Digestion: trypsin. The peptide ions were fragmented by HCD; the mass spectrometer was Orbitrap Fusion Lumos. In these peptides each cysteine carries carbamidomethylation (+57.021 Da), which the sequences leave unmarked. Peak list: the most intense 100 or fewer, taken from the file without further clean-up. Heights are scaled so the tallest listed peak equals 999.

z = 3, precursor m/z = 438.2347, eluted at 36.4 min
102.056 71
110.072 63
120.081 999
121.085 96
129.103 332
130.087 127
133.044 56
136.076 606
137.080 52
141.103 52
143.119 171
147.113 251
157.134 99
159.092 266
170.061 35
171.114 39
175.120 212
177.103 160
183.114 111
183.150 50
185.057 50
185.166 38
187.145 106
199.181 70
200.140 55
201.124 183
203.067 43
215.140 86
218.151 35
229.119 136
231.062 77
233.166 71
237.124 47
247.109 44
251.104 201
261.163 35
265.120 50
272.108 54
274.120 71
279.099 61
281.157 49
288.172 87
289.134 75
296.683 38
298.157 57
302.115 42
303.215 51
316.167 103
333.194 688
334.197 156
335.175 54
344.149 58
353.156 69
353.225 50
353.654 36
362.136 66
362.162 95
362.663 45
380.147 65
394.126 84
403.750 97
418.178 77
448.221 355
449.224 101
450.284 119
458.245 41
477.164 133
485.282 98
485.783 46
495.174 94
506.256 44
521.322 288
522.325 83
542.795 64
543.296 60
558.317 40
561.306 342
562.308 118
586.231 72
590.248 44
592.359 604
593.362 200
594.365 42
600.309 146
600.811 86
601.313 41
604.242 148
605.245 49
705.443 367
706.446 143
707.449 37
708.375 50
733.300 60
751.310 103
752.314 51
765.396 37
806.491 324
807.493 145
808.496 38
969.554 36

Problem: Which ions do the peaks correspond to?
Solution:
175.120  y1
303.215  y2
450.284  y3
521.322  y4
261.163  y4^2
592.359  y5
296.683  y5^2
705.443  y6
353.225  y6^2
806.491  y7
403.750  y7^2
969.554  y8
485.282  y8^2
542.795  y9^2
600.309  y10^2
229.119  b2
344.149  b3
288.172  y5-NH3^2
590.248  b5-H2O
201.124  a2
187.145  int. TL-CO
203.067  int. DD-CO
215.140  int. TL
231.062  int. DD
237.124  int. YT-CO
247.109  int. YT-H2O
251.104  int. DY-CO
265.120  int. YT
279.099  int. DY
362.136  int. DYT-H2O
380.147  int. DYT
394.126  int. DDY
495.174  int. DDYT
120.081  imm. F
136.076  imm. Y
121.085  imm. F isotope
137.080  imm. Y isotope
485.783  y8^2 isotope
522.325  y4 isotope
543.296  y9^2 isotope
593.362  y5 isotope
594.365  y5 2nd isotope
600.811  y10^2 isotope
601.313  y10^2 2nd isotope
706.446  y6 isotope
707.449  y6 2nd isotope
807.493  y7 isotope
808.496  y7 2nd isotope

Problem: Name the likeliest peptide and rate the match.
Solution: {"IDDYTLAAFKR": "confident, 99%"}

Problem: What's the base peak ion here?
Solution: The signal at m/z 120.081 corresponds to imm. F, namely the immonium ion of phenylalanine.